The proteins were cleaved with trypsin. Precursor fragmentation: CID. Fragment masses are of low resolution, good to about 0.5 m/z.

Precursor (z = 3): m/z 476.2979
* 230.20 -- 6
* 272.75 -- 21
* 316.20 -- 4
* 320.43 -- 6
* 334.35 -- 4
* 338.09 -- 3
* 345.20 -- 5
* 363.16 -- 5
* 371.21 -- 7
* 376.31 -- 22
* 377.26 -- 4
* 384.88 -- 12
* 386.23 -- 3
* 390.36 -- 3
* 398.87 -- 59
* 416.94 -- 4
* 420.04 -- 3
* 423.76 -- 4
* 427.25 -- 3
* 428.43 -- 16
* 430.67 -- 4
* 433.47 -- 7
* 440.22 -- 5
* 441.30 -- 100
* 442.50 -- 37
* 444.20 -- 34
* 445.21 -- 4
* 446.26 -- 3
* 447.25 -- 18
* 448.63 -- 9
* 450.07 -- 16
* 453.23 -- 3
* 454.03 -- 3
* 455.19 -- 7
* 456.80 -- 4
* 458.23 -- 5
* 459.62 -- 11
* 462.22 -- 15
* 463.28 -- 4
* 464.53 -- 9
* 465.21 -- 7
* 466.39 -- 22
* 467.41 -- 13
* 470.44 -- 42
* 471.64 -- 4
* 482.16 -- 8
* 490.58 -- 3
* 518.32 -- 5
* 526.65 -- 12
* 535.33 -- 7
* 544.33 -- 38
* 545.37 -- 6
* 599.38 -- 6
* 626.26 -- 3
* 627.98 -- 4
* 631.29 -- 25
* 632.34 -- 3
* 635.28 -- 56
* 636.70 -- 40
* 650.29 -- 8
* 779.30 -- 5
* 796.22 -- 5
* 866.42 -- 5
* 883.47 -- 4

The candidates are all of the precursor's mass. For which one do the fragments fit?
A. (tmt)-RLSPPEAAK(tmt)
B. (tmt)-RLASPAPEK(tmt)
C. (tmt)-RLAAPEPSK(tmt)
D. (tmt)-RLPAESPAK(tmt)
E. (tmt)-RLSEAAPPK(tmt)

Result: D, (tmt)-RLPAESPAK(tmt). The number of matched b and y ions is 9 for A, 6 for B, 6 for C, 15 for D and 4 for E.

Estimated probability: 0.99
Fragment ions: 398.87: b5(2+), 470.44: parent-H2O(3+), 544.33: y3, 631.29: y4, 376.31: y1, 272.75: y3(2+), 447.25: y2, 526.65: b8(2+), 464.53: y7(2+), 545.37: y3 M+1, 377.26: y1 M+1, 316.20: y4(2+), 883.47: b6, 334.35: b4(2+), 386.23: b1, 632.34: y4 M+1